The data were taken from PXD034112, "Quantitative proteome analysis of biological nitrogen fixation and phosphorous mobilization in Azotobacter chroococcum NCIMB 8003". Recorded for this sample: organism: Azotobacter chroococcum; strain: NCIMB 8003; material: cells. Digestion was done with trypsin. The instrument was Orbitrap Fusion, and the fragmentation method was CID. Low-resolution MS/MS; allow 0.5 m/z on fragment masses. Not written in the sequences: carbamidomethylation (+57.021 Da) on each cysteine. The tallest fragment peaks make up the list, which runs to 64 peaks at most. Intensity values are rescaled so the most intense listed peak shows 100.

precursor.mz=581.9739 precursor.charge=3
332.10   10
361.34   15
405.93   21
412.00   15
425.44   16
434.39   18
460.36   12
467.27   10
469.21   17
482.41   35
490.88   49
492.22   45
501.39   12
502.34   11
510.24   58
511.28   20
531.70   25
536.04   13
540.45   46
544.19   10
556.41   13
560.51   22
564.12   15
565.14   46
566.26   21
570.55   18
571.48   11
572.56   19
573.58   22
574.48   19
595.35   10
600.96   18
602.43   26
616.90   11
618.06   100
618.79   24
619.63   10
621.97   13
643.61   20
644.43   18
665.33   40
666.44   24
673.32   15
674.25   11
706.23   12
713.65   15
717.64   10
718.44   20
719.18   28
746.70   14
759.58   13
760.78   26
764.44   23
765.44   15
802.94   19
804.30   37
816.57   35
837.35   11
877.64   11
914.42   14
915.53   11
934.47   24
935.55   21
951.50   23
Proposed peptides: {"HSGLDYHGLVYLVDR": "99%"}
PTMs: none
Calculated monoisotopic mass: 1742.8740 Da
Precursor mass error: +14.8 ppm
Explained intensity: 39%
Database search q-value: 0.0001
Stretches of unproven order: S2-D5, L12-R15
What each peak is:
y10(2+)	618.06
b5	510.24
b9(2+)	490.88
b10(2+)	540.45
b5-H2O	492.22
y5	665.33
y14(2+)	804.30
y8	934.47
y6	764.44
b7(2+)	405.93
b5 iso1	511.28
b8(2+)	434.39
b6	673.32
y6 iso1	765.44
b11(2+)	621.97
y7	877.64